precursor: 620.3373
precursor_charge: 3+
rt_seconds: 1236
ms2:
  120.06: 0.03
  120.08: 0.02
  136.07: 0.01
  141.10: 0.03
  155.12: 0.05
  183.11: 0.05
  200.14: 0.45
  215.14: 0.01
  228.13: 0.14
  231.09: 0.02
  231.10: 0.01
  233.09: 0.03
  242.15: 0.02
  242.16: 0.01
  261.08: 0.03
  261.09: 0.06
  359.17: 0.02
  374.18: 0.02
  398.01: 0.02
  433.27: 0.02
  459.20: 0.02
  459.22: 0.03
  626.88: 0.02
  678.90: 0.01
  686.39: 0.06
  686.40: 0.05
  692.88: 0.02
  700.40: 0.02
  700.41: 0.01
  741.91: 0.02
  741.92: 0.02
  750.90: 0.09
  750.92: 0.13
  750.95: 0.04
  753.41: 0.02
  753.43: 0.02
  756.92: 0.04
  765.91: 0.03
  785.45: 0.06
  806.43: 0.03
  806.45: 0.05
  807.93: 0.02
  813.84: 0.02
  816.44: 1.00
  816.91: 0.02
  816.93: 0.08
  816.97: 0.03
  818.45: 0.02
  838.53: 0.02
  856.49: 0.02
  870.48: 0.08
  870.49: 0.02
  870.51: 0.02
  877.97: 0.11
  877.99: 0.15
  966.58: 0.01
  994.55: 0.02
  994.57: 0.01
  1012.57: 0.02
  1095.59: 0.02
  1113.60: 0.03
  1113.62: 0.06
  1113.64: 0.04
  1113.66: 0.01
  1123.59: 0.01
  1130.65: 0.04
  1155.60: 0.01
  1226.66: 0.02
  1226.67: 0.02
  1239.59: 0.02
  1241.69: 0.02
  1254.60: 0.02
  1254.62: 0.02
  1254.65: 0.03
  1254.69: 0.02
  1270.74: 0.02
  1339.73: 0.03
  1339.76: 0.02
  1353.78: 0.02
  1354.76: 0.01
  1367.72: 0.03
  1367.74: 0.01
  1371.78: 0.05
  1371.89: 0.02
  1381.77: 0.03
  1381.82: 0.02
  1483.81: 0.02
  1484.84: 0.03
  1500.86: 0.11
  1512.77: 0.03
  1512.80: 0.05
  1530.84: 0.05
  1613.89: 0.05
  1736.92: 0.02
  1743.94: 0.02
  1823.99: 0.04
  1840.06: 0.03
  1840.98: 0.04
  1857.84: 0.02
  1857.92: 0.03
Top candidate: NIMEIQPFRRAAAIQT
Posterior probability: 0.90
PTMs: none; Calculated mass: 1857.9883 Da; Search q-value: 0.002; Protein match: Semaphorin-7A (SEMA7A, O75326); Position in protein: 452-467; Precursor neutral mass: 1857.990 Da; Order not fixed by the main ion series: N1-I2, I5-Q6, P7-I14
Ion assignments: 120.06 [y1] | 120.08 [imm. F] | 200.14 [a2] | 228.13 [b2] | 231.10 [y2-17] | 233.09 [internal ME-28] | 261.09 [internal ME] | 359.17 [b3] | 374.18 [internal IME] | 686.40 [y12^2+] | 741.91 [y13-18^2+] | 750.92 [y13^2+] | 806.45 [b14^2+] | 807.93 [y14-17^2+] | 816.44 [y14^2+] | 816.93 [y14^2+ isotope] | 870.48 [b15^2+] | 1113.62 [y10-17] | 1130.65 [y10] | 1241.69 [y11-17] | 1339.73 [b11-17] | 1353.78 [y12-18] | 1354.76 [y12-17] | 1371.78 [y12] | 1483.81 [y13-17] | 1500.86 [y13] | 1613.89 [y14-18]

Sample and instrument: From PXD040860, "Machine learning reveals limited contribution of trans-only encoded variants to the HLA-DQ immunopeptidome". The material is from Homo sapiens. HLA-DQ-bound peptides were purified with an HLA-DQ-specific antibody from 16 HLA-homozygous B lymphoblastoid cell lines covering 14 frequent HLA-DQ molecules. The data were used to train and evaluate a peptide presentation predictor and to test whether trans-only HLA-DQ alpha/beta variants contribute to the HLA-DQ immunopeptidome. Each cell line's eluate was fractionated by reversed-phase HPLC, and each fraction was run separately. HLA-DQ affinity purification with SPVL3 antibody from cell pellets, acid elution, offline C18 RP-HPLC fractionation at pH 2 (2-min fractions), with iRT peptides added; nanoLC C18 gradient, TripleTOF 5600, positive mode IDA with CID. Experimental condition: run type: fraction series; strain: IHW09060; material: HLA-homozygous B lymphoblastoid cells; medium: RPMI with 15% fetal bovine serum and sodium pyruvate; extract: HLA-DQ-bound peptides (SPVL3 antibody affinity eluate); fraction: RP-HPLC fraction 22. Protease treatment was omitted before the peptides were measured. These spectra were measured on TripleTOF 5600.